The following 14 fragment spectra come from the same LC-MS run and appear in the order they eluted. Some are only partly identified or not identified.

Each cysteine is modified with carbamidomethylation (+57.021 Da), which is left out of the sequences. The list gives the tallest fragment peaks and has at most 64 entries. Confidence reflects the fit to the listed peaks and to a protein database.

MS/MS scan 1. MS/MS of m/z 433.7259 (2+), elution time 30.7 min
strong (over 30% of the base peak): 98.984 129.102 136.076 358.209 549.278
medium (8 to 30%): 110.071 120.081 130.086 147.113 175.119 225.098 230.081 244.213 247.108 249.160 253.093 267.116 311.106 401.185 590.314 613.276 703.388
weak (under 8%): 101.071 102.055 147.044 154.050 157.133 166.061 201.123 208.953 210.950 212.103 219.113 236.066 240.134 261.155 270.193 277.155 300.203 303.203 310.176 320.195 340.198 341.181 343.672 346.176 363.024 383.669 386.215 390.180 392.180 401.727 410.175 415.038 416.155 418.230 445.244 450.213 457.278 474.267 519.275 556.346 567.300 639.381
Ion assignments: y1 +K = 147.113, y2 +N = 261.155, y3 +P = 358.209, y4 +V = 457.278, y5 +V = 556.346, y6 +M(ox) = 703.388, b2 +YM(ox) = 311.106, b3 +V = 410.175, y1-18 = 129.102, y1-17 = 130.086, y3-18 = 340.198, y3-17 = 341.181, y6-64 = 639.381, b2-64 = 247.108, b3-64 = 346.176, b4-64 = 445.244, precursor-64^2+ = 401.727, imm(Y) = 136.076
Candidate: YM(ox)VVPNK
Conf.: 0.99
Modifications: oxidation on M2
Calculated mass: 865.4368 Da
Error: +0.5 ppm
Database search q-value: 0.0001
Stretches of unproven order: none

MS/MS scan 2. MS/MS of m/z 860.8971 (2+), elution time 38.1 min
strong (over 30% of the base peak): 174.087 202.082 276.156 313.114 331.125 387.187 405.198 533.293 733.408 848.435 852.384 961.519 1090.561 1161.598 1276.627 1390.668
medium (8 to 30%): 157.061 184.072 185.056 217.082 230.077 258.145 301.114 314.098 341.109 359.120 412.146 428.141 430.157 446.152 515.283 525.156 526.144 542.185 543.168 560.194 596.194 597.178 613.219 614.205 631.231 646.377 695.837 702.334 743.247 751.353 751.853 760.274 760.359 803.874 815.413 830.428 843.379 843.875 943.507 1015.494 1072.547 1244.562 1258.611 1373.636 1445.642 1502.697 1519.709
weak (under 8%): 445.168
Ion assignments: y2 +EK = 276.156, y3 +E = 405.198, y4 +K = 533.293, y5 +L = 646.377, y6 +S = 733.408, y7 +D = 848.435, y8 +I = 961.519, y9 +E = 1090.561, y10 +A = 1161.598, y11 +D = 1276.627, y12 +N = 1390.668, y12^2+ = 695.837, y13 +E = 1519.709, y13^2+ = 760.359, y14^2+ +S = 803.874, b2 +NS = 202.082, b3 +E = 331.125, b4 +N = 445.168, b5 +D = 560.194, b6 +A = 631.231, b7 +E = 760.274, b13 = 1445.642, y2-18 = 258.145, y3-18 = 387.187, y4-18 = 515.283, y7-18 = 830.428, y8-18 = 943.507, y9-18 = 1072.547, y11-18 = 1258.611, y12-17 = 1373.636, y13-17 = 1502.697, y13-18^2+ = 751.353, y13-17^2+ = 751.853, b2-18 = 184.072, b2-17 = 185.056, b3-18 = 313.114, b3-17 = 314.098, b4-17 = 428.141, b5-18 = 542.185, b5-17 = 543.168, b6-18 = 613.219, b6-17 = 614.205, b7-17 = 743.247, a2 = 174.087, precursor-17^2+ = 852.384, int(SE) = 217.082, int(ND) = 230.077, int(NDA) = 301.114, int(END-18) = 341.109, int(END) = 359.120, int(ENDA) = 430.157, int(SEND) = 446.152
Candidate: NSENDAEIDSLKEEK
Conf.: 0.99
Modifications: none
Calculated mass: 1719.7799 Da
Error: -0.1 ppm
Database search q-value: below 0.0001
Stretches of unproven order: E14-K15

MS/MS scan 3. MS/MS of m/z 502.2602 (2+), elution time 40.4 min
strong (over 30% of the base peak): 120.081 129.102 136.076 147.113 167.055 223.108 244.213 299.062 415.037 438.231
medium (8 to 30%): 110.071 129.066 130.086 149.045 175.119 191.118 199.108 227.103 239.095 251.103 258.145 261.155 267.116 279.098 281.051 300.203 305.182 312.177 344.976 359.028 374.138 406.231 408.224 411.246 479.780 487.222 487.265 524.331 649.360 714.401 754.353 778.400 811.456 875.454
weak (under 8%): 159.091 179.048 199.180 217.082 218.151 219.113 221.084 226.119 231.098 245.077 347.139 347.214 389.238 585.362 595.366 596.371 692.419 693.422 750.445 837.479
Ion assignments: y1 +K = 147.113, y3 +LE = 389.238, y5 +M(ox)I = 649.360, y6 +E = 778.400, y7 +P = 875.454, y7^2+ = 438.231, b2 +GA = 129.066, b3 +P = 226.119, y1-18 = 129.102, y1-17 = 130.086, y2-18 = 258.145, y5-64 = 585.362, y6-64 = 714.401, y7-64 = 811.456, y7-64^2+ = 406.231
Candidate: GAPEM(ox)ILEK
Conf.: 0.99
Modifications: oxidation on M5
Calculated mass: 1002.5056 Da
Error: +0.3 ppm
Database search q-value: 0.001
Stretches of unproven order: G1-A2, M5-I6, L7-E8
Likely co-fragmented peptide: EEYDESGPAIVHR/3 at m/z 501.24, with y1 = 175.119, y2 = 312.177, y3 = 411.246, y4 = 524.331, y5 = 595.366, y6 = 692.419

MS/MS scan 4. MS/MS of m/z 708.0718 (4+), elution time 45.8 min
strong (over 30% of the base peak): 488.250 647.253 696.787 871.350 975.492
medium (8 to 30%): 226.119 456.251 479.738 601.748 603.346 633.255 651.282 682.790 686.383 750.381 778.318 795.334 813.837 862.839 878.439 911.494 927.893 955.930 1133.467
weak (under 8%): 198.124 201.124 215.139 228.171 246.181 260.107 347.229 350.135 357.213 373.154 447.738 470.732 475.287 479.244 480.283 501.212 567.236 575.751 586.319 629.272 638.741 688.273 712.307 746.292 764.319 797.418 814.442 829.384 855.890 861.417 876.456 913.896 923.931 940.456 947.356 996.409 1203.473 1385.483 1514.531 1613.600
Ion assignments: y2 +VK = 246.181, y3 +T = 347.229, y4 +Q = 475.287, y5 +Q = 603.346, y6 +M(ox) = 750.381, y7 +Q = 878.439, y8 +P = 975.492, y8^2+ = 488.250, b2 +KV = 228.171, b3 +E = 357.213, b6 +CYD = 795.334, b8 +SN = 996.409, b9 +H = 1133.467, b9^2+ = 567.236, b10^2+ +C = 647.253, b11^2+ +V = 696.787, b12^2+ +Y = 778.318, b13^2+ +A = 813.837, b14^2+ +D = 871.350, b15^2+ +I = 927.893, b16^3+ +P = 651.282, y5-17 = 586.319, y6-64 = 686.383, y7-64 = 814.442, y7-17 = 861.417, y8-64 = 911.494, y8-64^2+ = 456.251, y8-18^2+ = 479.244, y8-17^2+ = 479.738, b10-17^2+ = 638.741, b11-17^2+ = 688.273, b14-17^2+ = 862.839, int(PQ-28) = 198.124, int(TV) = 201.124, int(PQ) = 226.119, int(CV) = 260.107, int(YAD) = 350.135, int(PQM(ox)) = 373.154, int(PQM(ox)Q) = 501.212, int(PQM(ox)QQ) = 629.272
Candidate: KVECYDSNHCVYADIPQM(ox)QQTVK
Conf.: 0.99
Modifications: oxidation on M18
Calculated mass: 2828.2568 Da
Error: +0.5 ppm
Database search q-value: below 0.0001
Stretches of unproven order: K1-V2, C4-D6, S7-N8, V22-K23

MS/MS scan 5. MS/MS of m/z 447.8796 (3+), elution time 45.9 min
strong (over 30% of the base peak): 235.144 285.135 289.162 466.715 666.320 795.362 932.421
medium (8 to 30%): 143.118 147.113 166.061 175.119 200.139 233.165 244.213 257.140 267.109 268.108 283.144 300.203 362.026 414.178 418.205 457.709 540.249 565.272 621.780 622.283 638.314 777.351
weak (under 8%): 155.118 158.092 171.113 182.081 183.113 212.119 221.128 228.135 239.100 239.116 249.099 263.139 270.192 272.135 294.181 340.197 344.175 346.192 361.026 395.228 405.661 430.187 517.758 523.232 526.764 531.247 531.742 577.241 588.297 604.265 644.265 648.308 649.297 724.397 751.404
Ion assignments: y1 +R = 175.119, y2 +N = 289.162, y3 +E = 418.205, y4 +F = 565.272, y5 +T = 666.320, y6 +E = 795.362, y7 +H = 932.421, y7^2+ = 466.715, y8^2+ +F = 540.249, y9^2+ +Y = 621.780, b2 +VY = 263.139, b6 = 777.351, y1-17 = 158.092, y2-17 = 272.135, y5-18 = 648.308, y5-17 = 649.297, y7-18^2+ = 457.709, y8-18^2+ = 531.247, a2 = 235.144, int(HE-28) = 239.116, int(HE-18) = 249.099, int(FH-28) = 257.140, int(HE) = 267.109, int(FH) = 285.135, int(FHE) = 414.178, int(YFHE) = 577.241, y9^2+ M+1 = 622.283
Candidate: VYFHETFENR
Conf.: 0.99
Modifications: none
Calculated mass: 1340.6149 Da
Error: +1.5 ppm
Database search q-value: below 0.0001
Stretches of unproven order: none

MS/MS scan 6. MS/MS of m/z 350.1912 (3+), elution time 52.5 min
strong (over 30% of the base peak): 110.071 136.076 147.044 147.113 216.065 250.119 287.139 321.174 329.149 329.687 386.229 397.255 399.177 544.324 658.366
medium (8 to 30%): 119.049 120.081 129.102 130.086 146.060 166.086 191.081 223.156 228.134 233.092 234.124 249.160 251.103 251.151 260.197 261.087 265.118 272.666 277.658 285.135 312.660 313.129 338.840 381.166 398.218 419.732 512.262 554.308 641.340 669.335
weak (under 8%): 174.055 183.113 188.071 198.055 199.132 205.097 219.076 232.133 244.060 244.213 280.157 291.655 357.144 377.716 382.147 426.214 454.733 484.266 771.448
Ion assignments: y1 +K = 147.113, y2 +I = 260.197, y3 +H = 397.255, y3^2+ = 199.132, y4 +F = 544.324, y4^2+ = 272.666, y5 +N = 658.366, y5^2+ = 329.687, y6 +I = 771.448, y6^2+ = 386.229, y1-18 = 129.102, y1-17 = 130.086, y5-17 = 641.340, y5-17^2+ = 321.174, y6-17^2+ = 377.716, b2-17 = 261.087, a2 = 250.119, int(HI-28) = 223.156, int(IN) = 228.134, int(HI) = 251.151, int(FH) = 285.135, int(FHI) = 398.218, int(NFH) = 399.177, int(INFH) = 512.262, imm(H) = 110.071, imm(F) = 120.081, imm(Y) = 136.076
Candidate: NYINFHIK
Conf.: 0.99
Modifications: none
Calculated mass: 1047.5502 Da
Error: +1.5 ppm
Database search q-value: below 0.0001
Stretches of unproven order: N1-Y2

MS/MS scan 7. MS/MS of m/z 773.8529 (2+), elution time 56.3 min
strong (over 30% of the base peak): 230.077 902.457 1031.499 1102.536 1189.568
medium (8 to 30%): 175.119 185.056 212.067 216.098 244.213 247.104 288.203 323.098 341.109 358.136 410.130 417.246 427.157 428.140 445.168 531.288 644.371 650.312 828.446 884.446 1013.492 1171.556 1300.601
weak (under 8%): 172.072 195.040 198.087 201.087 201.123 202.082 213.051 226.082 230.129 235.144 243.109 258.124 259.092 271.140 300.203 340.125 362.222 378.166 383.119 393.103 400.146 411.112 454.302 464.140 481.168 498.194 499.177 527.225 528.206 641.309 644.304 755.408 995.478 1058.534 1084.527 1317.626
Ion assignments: y1 +R = 175.119, y2 +L = 288.203, y3 +E = 417.246, y4 +N = 531.288, y5 +L = 644.371, y7 +EE = 902.457, y8 +E = 1031.499, y9 +A = 1102.536, y10 +S = 1189.568, y11 +Q = 1317.626, b2 +DN = 230.077, b3 +Q = 358.136, b4 +S = 445.168, y6-18 = 755.408, y7-18 = 884.446, y8-18 = 1013.492, y9-18 = 1084.527, y10-18 = 1171.556, y11-17 = 1300.601, y11-18^2+ = 650.312, b2-18 = 212.067, b2-17 = 213.051, b3-18 = 340.125, b3-17 = 341.109, b4-18 = 427.157, b4-17 = 428.140, b5-18 = 498.194, b5-17 = 499.177, a2 = 202.082, int(QS-18) = 198.087, int(AE) = 201.087, int(QS) = 216.098, int(NQ) = 243.109, int(EE) = 259.092
Candidate: DNQSAEEELNELR
Conf.: 0.99
Modifications: none
Calculated mass: 1545.6907 Da
Error: +0.4 ppm
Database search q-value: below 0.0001
Stretches of unproven order: D1-N2

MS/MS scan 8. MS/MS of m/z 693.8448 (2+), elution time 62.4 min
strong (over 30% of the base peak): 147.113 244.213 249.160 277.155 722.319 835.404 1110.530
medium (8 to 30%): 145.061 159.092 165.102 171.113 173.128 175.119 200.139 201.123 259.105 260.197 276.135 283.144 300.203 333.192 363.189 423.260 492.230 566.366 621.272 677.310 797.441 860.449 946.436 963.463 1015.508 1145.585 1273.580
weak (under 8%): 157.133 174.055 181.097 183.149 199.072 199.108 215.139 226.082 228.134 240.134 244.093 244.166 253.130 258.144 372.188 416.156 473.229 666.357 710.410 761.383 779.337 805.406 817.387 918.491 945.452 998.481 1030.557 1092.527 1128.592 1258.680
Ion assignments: y1 +K = 147.113, y3 +SE = 363.189, y4 +E = 492.230, y5 +E = 621.272, y6 +T = 722.319, y7 +L = 835.404, y8 +Q = 963.463, y9 +F = 1110.530, b2 +LY = 277.155, y2-18 = 258.144, y7-18 = 817.387, y8-18 = 945.452, y8-17 = 946.436, y8-18^2+ = 473.229, y9-18 = 1092.527, a2 = 249.160, int(LT) = 215.139, int(FQ) = 276.135
Candidate: LYFQLTEESEK
Conf.: 0.99
Modifications: none
Calculated mass: 1385.6715 Da
Error: +2.6 ppm
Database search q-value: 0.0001
Stretches of unproven order: L1-Y2, S9-E10

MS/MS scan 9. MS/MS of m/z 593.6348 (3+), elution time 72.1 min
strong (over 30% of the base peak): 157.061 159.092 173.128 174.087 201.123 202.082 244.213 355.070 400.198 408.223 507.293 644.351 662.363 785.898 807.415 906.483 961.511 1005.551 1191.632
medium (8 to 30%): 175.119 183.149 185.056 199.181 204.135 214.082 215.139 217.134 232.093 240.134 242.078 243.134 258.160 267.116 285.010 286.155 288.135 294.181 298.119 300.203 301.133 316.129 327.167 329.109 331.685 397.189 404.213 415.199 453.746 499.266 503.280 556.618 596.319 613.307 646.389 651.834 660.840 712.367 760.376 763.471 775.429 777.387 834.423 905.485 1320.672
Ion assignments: y2 +FK = 294.181, y3 +N = 408.223, y4 +V = 507.293, y5 +H = 644.351, y6 +Y = 807.415, y6^2+ = 404.213, y7 +V = 906.483, y7^2+ = 453.746, y8 +V = 1005.551, y8^2+ = 503.280, y9 +W = 1191.632, y9^2+ = 596.319, y10 +E = 1320.672, y10^2+ = 660.840, b2 +NS = 202.082, y10-18^2+ = 651.834, b2-17 = 185.056, b3-17 = 242.078, b4-17 = 329.109, a2 = 174.087, int(SI-28) = 173.128, int(SI) = 201.123, int(SGS-18) = 214.082, int(IE-28) = 215.139, int(SGS) = 232.093, int(IE) = 243.134, int(WV-28) = 258.160, int(WV) = 286.155, int(EW-28) = 288.135, int(EW-18) = 298.119, int(EW) = 316.129, int(EWV-18) = 397.189, int(VYH) = 400.198, int(EWV) = 415.199, int(VVYH) = 499.266, imm(W) = 159.092
Candidate: NSGSIEWVVYHVNFK
Conf.: 0.99
Modifications: none
Calculated mass: 1777.8788 Da
Error: +2.1 ppm
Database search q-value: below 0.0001
Stretches of unproven order: N1-S2, G3-I5, F14-K15

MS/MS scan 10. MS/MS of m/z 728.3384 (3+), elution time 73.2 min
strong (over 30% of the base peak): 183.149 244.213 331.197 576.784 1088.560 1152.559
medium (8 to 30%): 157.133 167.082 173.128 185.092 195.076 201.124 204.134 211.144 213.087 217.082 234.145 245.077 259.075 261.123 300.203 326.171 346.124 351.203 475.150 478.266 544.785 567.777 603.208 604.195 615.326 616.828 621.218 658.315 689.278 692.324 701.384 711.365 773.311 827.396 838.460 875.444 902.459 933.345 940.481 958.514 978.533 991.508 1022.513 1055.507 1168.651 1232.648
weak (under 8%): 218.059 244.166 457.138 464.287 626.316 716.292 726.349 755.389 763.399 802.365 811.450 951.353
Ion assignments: y2 +SK = 234.145, y3 +P = 331.197, y4 +F = 478.266, y5 +H = 615.326, y7 +M(ox)I = 875.444, y8 +F = 1022.513, y10 +PI = 1232.648, y10^2+ = 616.828, b5 = 621.218, b8 +IGC = 951.353, y7-64 = 811.450, y8-64 = 958.514, y10-64 = 1168.651, b2-17 = 259.075, b4-17 = 475.150, b5-18 = 603.208, b5-17 = 604.195, b6-18 = 716.292, b7-18 = 773.311, b8-18 = 933.345, int(TDE) = 346.124, int(PIFM(ox)IH) = 755.389
Candidate: QM(ox)TDEIGCPIFM(ox)IHFPSK
Conf.: 0.90
Modifications: oxidation on M2 and oxidation on M12
Calculated mass: 2181.9897 Da
Error: +1.7 ppm
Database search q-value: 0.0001
Stretches of unproven order: Q1-E5, I6-C8, P9-I10, M12-I13, S17-K18

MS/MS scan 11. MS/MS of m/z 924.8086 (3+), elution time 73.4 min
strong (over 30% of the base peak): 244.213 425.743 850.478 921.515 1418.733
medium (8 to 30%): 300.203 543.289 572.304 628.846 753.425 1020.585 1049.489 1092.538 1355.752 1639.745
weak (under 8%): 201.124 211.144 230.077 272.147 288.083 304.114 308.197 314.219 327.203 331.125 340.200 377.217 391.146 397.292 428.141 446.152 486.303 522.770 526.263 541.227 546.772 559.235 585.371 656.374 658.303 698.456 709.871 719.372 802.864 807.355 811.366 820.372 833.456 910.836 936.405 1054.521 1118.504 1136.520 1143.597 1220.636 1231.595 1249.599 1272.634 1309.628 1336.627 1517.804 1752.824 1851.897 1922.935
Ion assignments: y5 = 543.289, y5^2+ = 272.147, y6 +L = 656.374, y7 +P = 753.425, y7^2+ = 377.217, y8 +P = 850.478, y8^2+ = 425.743, y9 +A = 921.515, y10 +V = 1020.585, b2 +DN = 230.077, b3 +T = 331.125, b7 = 807.355, b8 +E = 936.405, b9 +I = 1049.489, b10 +S = 1136.520, b11 +L = 1249.599, b12 +S = 1336.627, b15 +TSD = 1639.745, b15^2+ = 820.372, b16 +L = 1752.824, b17 +V = 1851.897, b18 +A = 1922.935, y5-17 = 526.263, y8-17 = 833.456, b10-18 = 1118.504, b11-18 = 1231.595, b15-18^2+ = 811.366, int(IS) = 201.124, int(PL) = 211.144, int(TSD) = 304.114, int(PPL) = 308.197, int(STSD) = 391.146, int(PEIHEI) = 719.372
Candidate: DNTPEIHEISLSTSDLVAPPLPPSSR
Conf.: 0.99
Modifications: none
Calculated mass: 2771.3978 Da
Error: +2.2 ppm
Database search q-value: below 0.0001
Stretches of unproven order: D1-N2, P4-H7, T13-D15, P22-R26

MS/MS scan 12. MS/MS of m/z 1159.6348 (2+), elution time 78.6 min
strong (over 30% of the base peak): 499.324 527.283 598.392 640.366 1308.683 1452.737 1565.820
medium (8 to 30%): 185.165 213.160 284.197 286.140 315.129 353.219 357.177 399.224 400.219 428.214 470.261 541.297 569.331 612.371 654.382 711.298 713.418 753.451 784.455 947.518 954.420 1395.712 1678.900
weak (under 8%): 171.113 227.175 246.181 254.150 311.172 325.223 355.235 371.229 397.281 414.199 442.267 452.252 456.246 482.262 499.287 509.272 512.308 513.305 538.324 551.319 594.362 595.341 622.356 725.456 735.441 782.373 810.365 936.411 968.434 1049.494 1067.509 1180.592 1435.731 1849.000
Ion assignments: y2 +VK = 246.181, y5 +PGV = 499.324, y6 +V = 598.392, y7 +D = 713.418, y8 +A = 784.455, y9 +Y = 947.518, y12 +PTY = 1308.683, y13 +S = 1395.712, y14 +G = 1452.737, y15 +I = 1565.820, y16 +I = 1678.900, y18 +GI = 1849.000, b2 +IV = 213.160, b3 +A = 284.197, b4 +A = 355.235, b5 +D = 470.261, b6 +G = 527.283, b7 +I = 640.366, b8 +I = 753.451, b5-18 = 452.252, b6-18 = 509.272, b7-18 = 622.356, b8-18 = 735.441, a2 = 185.165, a5 = 442.267, a6 = 499.287, a7 = 612.371, a8 = 725.456, int(VA) = 171.113, int(II) = 227.175, int(VPG) = 254.150, int(DGI) = 286.140, int(AADG) = 315.129, int(VPGV) = 353.219, int(VAAD) = 357.177, int(IIGS) = 371.229, int(GIII) = 397.281, int(DGII) = 399.224, int(PTYYAD) = 711.298
Candidate: IVAADGIIIGSPTYYADVPGVVK
Conf.: 0.99
Modifications: none
Calculated mass: 2317.2569 Da
Error: -0.8 ppm
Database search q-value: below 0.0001
Stretches of unproven order: I1-V2, P12-Y14, P19-V21, V22-K23

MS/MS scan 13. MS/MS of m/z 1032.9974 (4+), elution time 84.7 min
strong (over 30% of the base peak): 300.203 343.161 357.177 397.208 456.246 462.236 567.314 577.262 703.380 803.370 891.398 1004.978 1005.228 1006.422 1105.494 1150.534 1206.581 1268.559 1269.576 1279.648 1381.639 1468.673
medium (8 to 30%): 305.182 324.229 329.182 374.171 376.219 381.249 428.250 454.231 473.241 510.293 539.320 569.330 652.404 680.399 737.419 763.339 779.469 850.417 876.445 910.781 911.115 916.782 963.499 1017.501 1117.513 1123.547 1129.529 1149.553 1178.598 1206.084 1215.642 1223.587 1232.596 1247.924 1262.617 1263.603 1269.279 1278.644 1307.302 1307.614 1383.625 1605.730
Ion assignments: y3 +WEK = 462.236, y4 +D = 577.262, y5 +W = 763.339, y6 +Q = 891.398, y7 +D = 1006.422, y8 +V = 1105.494, y9 +Y = 1268.559, y10 +I = 1381.639, y11 +S = 1468.673, y12 +H = 1605.730, y12^2+ = 803.370, y27^3+ = 1117.513, y28^3+ +V = 1150.534, b3 +IPI = 324.229, b4 +G = 381.249, b5 +E = 510.293, b6 +G = 567.314, b7 +I = 680.399, b8 +V = 779.469, b22^2+ = 1206.084, b23^2+ +I = 1262.617, b25^3+ +HS = 916.782, b12-17 = 1223.587, a6 = 539.320, a7 = 652.404, int(LDN) = 343.161, int(IGEG) = 357.177, int(PIGE) = 397.208, int(PIGEG) = 454.231, int(LDNI) = 456.246, b22^2+ M+1 = 1206.581
Candidate: IPIGEGIVTDMNAIRPM(ox)EDLDNIHSIYVDQWDWEK
Conf.: 0.50
Other possibilities: IPIGEGIVTDM(ox)NAIRPMEDLDNIHSIYVDQWDWEK (0.50)

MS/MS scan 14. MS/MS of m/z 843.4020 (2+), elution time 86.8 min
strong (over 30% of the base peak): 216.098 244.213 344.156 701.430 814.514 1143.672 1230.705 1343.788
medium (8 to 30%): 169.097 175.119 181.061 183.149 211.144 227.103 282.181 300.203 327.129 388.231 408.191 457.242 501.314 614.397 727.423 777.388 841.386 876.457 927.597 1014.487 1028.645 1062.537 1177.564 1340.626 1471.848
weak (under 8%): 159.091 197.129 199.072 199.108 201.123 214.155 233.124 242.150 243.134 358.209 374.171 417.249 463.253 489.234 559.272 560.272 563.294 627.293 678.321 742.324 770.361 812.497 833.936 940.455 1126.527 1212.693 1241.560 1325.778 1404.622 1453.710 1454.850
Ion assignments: y1 +R = 175.119, y5 = 627.293, y6 +D = 742.324, y7 +V = 841.386, y8 +V = 940.455, y9 +W = 1126.527, y10 +D = 1241.560, y11 +Y = 1404.622, b2 +AP = 169.097, b3 +L = 282.181, b5 +YD = 560.272, y5-64 = 563.294, y6-64 = 678.321, y7-64 = 777.388, y8-64 = 876.457, y9-64 = 1062.537, y10-64 = 1177.564, y11-64 = 1340.626, y12-64 = 1453.710, imm(W) = 159.091
Candidate: APLYDWVVDTFGM(ox)R
Conf.: 0.90
Modifications: oxidation on M13
Calculated mass: 1684.7919 Da
Error: -1.5 ppm
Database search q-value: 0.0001
Stretches of unproven order: A1-P2, T10-M13
Likely co-fragmented peptide: SQQLSDTLISLLNVR/2 at m/z 843.97, with b2 = 216.098, b3 = 344.156, y3 = 388.231, b4 = 457.242, y4 = 501.314, y5 = 614.397, y6 = 701.430, y7 = 814.514, y8 = 927.597, y9 = 1028.645, y10 = 1143.672, y11 = 1230.705, y12 = 1343.788, y13 = 1471.848

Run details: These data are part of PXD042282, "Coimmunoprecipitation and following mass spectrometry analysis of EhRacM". The analysed material came from Entamoeba histolytica HM-1:IMSS. The study asks which proteins bind the Rho small GTPase EhRacM, a negative regulator of macropinocytosis in Entamoeba histolytica. HA-tagged EhRacM and an empty HA vector (mock) were expressed in trophozoites, crosslinked, and immunoprecipitated with anti-HA. Three independent co-IP pairs were analysed by shotgun proteomics. The sample: strain: HM-1:IMSS; material: trophozoites; genotype: empty vector (pEhEx-HA mock); treatment: DSP crosslinking; medium: BIS medium; extract: anti-HA co-immunoprecipitation eluate. Protein cleavage by trypsin. The peptides were measured on Orbitrap Fusion Lumos.